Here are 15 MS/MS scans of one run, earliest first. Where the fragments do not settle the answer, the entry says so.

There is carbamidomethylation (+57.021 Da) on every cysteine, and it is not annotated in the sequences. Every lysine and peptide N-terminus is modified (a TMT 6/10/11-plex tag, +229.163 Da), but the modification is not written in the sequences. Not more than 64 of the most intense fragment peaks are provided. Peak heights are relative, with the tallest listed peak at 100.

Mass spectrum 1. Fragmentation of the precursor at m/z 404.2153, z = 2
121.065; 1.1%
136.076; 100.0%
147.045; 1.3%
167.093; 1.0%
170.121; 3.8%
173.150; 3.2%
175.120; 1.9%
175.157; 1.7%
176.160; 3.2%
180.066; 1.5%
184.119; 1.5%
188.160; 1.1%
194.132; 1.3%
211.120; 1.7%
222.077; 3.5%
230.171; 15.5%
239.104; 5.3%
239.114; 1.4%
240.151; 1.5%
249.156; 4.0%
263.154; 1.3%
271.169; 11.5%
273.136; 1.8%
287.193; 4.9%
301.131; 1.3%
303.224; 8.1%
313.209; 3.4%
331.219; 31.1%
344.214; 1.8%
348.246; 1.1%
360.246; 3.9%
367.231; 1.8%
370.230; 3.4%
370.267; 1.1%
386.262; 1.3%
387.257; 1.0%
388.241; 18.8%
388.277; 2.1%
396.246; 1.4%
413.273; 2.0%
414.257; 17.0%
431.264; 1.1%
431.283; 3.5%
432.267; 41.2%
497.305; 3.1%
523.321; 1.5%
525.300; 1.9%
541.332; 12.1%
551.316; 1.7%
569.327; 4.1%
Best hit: unidentified

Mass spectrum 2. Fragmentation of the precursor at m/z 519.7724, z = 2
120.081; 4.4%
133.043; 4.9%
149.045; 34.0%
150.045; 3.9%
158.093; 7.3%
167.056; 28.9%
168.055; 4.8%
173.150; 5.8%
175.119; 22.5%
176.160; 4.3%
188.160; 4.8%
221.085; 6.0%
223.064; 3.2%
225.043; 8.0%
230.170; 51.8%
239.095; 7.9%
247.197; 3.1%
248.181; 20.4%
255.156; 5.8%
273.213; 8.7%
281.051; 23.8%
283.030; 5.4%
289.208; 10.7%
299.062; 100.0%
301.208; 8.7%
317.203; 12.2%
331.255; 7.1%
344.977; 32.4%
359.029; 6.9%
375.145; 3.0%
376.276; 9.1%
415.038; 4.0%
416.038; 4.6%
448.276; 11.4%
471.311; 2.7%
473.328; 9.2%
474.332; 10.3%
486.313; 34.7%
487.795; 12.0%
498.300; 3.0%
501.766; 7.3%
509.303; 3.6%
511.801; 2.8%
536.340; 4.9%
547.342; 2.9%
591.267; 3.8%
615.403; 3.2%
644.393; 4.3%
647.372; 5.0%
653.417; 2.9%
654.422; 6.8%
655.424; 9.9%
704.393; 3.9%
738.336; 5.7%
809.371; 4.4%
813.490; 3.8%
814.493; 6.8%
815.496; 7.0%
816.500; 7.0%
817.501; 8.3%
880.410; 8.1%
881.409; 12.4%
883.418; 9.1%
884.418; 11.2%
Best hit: AFAQGCR (prob. 0.75) / another sequence or form (prob. 0.25)
Labelled peaks:
120.081,F immonium
133.043,C(cam) immonium
158.093,y1-NH3
175.119,y1
230.170,tag ion
273.213,a1
301.208,b1
375.145,y3-NH3
448.276,b2
591.267,y5
647.372,b4
704.393,b5
738.336,y6

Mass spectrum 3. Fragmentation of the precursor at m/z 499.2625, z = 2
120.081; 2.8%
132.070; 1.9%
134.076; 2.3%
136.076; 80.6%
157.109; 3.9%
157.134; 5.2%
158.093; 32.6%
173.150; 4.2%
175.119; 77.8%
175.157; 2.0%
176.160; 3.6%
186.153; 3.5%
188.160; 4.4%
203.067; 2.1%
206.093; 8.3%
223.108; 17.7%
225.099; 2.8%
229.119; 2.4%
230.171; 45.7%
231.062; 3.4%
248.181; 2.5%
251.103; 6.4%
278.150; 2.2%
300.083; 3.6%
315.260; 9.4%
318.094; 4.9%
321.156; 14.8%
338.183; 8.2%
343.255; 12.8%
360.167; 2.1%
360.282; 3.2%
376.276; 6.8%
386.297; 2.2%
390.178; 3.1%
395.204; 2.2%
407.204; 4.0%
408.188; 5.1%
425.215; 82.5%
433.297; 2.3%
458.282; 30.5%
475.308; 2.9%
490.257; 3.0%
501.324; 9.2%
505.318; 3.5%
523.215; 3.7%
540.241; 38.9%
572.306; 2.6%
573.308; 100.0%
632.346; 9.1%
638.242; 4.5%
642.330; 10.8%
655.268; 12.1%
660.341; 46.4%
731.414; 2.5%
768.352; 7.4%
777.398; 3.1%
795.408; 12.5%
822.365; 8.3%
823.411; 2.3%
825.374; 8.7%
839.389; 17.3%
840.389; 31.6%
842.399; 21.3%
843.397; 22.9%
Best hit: no reliable match

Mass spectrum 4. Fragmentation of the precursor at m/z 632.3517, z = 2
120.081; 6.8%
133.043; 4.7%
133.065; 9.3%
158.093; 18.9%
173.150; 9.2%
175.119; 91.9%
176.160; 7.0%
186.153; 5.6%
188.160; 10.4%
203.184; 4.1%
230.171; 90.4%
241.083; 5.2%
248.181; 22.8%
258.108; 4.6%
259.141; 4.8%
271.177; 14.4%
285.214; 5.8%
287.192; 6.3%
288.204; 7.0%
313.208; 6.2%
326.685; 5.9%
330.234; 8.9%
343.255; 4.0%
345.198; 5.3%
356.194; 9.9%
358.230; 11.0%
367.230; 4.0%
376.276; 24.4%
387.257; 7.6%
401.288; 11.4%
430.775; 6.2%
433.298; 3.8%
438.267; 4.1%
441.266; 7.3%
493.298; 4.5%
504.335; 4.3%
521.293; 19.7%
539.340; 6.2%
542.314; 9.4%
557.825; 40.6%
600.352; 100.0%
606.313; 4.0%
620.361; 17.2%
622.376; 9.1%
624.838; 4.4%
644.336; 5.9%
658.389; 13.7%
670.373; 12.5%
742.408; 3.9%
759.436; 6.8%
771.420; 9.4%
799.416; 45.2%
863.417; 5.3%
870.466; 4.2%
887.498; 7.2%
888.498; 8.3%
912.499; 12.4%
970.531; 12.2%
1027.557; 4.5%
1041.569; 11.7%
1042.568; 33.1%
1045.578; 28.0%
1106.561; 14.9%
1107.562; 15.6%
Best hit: M[Oxidation]QTQEILR (prob. 0.90)
Labelled peaks:
158.093,y1-NH3
175.119,y1
230.171,tag ion
271.177,y2-NH3
288.204,y2
401.288,y3
441.266,b2-CH4SO
542.314,b3-CH4SO
600.352,parent-CH4SO^2
606.313,b3
658.389,y5
670.373,b4-CH4SO
742.408,y6-NH3
759.436,y6
799.416,b5-CH4SO
863.417,b5
870.466,y7-NH3
887.498,y7
912.499,b6-CH4SO

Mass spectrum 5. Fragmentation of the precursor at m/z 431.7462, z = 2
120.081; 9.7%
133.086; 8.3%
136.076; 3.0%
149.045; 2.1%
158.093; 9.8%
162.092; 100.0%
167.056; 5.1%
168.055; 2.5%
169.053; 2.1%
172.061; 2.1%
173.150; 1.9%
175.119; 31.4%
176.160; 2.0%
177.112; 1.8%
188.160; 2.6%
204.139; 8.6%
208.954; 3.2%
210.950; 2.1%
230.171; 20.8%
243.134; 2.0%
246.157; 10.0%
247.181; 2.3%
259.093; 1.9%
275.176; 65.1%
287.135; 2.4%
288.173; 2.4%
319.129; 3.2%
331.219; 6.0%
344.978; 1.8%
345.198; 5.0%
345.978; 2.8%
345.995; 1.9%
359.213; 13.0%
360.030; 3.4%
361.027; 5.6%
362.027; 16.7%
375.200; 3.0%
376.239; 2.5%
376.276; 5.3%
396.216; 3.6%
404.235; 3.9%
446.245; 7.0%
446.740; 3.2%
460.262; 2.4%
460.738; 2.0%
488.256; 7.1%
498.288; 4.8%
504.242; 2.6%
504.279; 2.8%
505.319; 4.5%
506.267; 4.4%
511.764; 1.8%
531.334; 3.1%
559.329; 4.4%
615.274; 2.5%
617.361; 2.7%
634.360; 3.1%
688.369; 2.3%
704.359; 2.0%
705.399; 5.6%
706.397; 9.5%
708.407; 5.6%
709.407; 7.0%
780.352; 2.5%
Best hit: none found

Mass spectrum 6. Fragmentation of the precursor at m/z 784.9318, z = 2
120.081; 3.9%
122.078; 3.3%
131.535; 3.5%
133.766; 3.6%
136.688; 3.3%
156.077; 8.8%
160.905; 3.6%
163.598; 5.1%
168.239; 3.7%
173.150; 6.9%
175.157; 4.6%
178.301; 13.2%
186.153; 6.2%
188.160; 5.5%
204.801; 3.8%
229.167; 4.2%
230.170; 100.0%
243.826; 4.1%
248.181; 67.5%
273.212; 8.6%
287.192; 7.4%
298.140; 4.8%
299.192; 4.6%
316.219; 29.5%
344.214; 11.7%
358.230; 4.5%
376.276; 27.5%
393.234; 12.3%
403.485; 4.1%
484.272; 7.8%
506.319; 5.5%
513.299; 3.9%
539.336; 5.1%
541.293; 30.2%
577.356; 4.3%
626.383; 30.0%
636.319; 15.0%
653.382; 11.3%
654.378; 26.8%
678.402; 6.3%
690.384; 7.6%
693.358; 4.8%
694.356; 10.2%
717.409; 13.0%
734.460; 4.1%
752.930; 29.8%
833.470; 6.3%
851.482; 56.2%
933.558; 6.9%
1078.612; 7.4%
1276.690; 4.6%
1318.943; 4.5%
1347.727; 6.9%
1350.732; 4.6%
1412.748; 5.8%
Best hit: unidentified

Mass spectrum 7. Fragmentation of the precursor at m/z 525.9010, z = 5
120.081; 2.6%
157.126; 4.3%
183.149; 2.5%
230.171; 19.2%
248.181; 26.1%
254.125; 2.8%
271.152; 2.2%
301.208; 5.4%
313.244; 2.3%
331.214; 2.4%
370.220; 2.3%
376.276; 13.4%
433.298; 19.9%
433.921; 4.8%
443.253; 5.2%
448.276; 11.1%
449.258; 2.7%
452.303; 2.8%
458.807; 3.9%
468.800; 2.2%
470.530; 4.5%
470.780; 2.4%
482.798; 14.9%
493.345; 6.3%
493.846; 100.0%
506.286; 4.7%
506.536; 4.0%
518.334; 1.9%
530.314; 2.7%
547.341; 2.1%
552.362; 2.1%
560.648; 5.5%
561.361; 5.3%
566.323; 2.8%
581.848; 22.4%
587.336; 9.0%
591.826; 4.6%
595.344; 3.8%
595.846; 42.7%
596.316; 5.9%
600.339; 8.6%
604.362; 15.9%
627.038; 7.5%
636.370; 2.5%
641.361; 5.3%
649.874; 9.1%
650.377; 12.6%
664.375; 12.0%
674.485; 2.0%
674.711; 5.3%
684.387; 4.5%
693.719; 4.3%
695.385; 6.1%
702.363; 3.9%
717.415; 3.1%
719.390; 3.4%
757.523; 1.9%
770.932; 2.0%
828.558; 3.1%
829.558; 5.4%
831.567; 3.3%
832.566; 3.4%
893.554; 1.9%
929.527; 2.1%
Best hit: unknown

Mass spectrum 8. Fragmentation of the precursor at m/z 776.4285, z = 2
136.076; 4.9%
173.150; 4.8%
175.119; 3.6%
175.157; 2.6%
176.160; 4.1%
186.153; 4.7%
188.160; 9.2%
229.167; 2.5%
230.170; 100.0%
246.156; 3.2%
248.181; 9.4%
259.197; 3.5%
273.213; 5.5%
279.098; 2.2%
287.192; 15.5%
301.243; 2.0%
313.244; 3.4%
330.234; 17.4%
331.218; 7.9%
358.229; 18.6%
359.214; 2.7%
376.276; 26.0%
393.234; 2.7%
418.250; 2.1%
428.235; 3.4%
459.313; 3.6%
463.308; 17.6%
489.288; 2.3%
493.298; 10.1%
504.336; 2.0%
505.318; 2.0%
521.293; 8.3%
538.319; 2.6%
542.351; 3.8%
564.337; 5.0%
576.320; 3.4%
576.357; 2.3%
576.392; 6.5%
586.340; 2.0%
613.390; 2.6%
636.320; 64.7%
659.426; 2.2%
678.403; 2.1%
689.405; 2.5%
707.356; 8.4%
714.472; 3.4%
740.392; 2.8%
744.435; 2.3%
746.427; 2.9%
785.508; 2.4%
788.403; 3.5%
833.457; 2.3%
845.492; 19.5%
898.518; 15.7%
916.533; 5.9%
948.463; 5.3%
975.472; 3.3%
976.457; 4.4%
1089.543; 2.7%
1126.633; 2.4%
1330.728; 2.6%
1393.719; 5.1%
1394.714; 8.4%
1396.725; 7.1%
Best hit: not identified

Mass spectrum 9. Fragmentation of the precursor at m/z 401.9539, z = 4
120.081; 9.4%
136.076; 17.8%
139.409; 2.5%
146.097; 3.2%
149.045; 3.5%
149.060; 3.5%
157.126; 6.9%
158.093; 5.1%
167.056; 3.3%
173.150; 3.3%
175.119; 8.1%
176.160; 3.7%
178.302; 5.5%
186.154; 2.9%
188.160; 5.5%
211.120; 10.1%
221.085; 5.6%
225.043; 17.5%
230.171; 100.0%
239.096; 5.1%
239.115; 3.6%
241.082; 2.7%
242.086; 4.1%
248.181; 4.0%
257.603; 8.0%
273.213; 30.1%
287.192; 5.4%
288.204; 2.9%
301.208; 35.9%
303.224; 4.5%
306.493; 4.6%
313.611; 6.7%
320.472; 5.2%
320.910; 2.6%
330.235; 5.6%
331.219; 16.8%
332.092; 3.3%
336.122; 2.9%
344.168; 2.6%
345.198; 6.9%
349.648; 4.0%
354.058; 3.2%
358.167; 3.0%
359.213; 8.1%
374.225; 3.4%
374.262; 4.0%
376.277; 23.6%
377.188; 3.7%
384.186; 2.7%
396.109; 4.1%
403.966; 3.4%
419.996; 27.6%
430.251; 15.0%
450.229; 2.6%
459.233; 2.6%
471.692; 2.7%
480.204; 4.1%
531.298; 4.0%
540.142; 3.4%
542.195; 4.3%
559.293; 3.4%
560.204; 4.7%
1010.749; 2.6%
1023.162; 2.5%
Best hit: no confident match

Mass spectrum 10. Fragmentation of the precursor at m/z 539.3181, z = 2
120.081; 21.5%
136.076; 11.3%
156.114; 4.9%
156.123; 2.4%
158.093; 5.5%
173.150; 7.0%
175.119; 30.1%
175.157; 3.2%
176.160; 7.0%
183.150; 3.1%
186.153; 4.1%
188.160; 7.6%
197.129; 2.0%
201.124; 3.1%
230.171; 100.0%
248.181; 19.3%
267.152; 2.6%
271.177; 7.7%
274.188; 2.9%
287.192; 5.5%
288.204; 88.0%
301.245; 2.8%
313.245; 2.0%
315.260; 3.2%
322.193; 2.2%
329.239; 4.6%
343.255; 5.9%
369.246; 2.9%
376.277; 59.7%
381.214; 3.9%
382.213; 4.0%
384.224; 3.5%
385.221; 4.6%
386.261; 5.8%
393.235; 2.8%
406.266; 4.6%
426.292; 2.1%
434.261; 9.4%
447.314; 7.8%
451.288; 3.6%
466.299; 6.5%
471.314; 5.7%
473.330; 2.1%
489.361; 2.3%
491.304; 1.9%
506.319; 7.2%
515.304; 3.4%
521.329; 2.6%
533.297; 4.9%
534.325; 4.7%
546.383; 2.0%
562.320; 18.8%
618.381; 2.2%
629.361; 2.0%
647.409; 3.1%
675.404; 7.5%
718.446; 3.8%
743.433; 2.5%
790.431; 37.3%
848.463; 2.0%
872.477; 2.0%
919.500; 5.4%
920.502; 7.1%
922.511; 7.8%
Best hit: GFQLDIR (prob. 0.75) / another sequence or form (prob. 0.25)
Labelled peaks:
120.081,F immonium
158.093,y1-NH3
175.119,y1
230.171,tag ion
271.177,y2-NH3
287.192,b1
288.204,y2
385.221,y3-H2O
406.266,a2
434.261,b2
534.325,a3
562.320,b3
647.409,a4
675.404,b4
790.431,b5

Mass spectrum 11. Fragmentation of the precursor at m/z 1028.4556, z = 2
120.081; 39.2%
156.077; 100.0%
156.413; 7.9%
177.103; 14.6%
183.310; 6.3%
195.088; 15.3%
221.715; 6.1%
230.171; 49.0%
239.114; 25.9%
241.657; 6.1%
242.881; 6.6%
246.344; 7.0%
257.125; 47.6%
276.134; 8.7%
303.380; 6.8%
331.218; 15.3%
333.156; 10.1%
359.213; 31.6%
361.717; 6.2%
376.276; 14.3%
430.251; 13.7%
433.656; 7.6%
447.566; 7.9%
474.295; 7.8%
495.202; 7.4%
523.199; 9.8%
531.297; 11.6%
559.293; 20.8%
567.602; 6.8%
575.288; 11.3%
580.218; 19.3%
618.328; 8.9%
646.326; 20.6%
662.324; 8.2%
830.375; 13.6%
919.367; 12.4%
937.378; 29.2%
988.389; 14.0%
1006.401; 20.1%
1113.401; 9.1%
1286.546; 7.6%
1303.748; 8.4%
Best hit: unassigned

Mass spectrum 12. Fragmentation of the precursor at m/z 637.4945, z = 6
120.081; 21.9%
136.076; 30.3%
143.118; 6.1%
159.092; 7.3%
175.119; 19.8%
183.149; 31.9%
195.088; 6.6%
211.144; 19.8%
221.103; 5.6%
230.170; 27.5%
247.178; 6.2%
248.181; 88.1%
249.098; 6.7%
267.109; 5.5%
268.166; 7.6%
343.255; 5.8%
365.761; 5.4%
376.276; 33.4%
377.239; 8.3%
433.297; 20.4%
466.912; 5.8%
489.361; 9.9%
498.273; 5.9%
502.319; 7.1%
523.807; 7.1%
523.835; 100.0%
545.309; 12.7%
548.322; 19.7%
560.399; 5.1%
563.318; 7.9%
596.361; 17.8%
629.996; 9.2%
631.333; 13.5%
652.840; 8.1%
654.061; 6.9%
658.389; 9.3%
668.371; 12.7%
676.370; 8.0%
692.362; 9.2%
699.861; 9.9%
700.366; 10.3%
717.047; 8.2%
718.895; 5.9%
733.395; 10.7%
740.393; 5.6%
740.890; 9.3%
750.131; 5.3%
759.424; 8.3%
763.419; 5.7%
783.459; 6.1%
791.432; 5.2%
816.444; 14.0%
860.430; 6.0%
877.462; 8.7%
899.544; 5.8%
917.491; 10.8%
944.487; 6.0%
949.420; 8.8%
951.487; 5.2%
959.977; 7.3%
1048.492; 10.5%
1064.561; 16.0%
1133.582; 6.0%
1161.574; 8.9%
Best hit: no reliable match

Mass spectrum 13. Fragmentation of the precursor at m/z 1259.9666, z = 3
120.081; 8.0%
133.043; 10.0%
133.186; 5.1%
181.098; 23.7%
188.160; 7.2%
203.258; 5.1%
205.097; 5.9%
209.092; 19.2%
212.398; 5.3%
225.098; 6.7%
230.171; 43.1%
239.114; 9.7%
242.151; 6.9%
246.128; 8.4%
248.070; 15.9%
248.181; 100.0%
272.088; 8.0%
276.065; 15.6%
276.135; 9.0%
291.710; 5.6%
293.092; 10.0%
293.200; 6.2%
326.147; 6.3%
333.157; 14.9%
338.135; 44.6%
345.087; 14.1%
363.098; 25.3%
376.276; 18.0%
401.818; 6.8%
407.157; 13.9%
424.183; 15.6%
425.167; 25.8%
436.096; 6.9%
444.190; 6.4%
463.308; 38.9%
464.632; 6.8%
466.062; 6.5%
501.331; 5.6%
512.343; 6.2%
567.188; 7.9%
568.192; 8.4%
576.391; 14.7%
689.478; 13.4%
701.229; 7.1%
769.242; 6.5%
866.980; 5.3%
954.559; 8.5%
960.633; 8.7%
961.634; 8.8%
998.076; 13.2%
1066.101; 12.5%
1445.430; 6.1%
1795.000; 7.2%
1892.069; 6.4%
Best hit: no peptide assigned

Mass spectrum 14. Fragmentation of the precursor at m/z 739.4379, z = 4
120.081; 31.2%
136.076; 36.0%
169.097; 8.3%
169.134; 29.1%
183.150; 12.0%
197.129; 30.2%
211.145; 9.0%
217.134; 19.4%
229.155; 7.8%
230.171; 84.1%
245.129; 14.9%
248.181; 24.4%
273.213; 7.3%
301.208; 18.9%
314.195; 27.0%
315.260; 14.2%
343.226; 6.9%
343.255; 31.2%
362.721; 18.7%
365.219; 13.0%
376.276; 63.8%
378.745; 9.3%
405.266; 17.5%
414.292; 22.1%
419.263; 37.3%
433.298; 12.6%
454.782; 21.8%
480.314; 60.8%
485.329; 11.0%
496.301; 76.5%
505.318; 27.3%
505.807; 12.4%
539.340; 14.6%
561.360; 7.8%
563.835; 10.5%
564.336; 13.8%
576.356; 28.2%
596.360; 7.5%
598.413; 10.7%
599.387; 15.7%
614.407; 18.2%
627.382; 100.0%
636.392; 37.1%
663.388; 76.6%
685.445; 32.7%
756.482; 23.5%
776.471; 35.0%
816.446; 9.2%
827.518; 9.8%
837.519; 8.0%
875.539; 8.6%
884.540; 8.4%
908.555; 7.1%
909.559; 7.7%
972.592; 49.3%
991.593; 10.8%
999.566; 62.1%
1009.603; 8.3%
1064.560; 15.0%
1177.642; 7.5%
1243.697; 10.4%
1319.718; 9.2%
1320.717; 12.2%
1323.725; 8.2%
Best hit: IAALQCMHALTRLPTSVLLPYK (prob. 0.70) / another sequence or form (prob. 0.30)
Labelled peaks:
136.076,Y immonium
230.171,tag ion
315.260,a1
343.255,b1
376.276,y1
414.292,b2
485.329,b3
539.340,y2
598.413,b4
636.392,y3
1320.717,b10-H2O
Probable co-eluting peptide: IHFPLATYAPVISAEK, 3+, precursor 739.10. Ions: b2 480.314, y2 505.318, y3 576.356, b3 627.382, y4 663.388, y5 776.471, b5 837.519, y6 875.539, b6 908.555, y7 972.592, b7 1009.603, b9 1243.697

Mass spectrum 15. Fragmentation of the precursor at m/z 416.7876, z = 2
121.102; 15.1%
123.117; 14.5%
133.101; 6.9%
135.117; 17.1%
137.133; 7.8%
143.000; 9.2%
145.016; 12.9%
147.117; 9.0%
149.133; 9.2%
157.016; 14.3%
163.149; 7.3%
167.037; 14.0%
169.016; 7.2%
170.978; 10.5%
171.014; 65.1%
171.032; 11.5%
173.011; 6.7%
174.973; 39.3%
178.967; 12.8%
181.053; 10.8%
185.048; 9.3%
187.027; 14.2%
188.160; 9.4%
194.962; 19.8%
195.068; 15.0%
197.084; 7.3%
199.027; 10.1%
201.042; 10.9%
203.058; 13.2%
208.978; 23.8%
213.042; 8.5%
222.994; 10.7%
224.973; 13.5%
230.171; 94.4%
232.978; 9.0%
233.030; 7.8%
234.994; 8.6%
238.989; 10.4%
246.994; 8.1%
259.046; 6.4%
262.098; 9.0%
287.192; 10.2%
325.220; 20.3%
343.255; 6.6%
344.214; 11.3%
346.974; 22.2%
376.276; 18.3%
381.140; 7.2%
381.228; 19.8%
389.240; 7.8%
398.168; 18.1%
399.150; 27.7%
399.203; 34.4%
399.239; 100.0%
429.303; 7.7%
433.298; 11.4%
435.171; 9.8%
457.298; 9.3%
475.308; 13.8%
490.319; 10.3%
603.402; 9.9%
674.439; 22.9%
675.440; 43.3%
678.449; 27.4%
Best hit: unidentified

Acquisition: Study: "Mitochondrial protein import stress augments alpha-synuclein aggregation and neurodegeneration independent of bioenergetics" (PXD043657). Biological source: Mus musculus. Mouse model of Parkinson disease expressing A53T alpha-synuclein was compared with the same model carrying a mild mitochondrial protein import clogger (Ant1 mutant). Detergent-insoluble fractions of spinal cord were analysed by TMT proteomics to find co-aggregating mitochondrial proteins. Recorded for this sample: material: spinal cord, Triton X-100 insoluble fraction; extract: 0.5% Triton X-100 insoluble fraction. enzyme=trypsin. For these measurements the instrument was Orbitrap Fusion Lumos.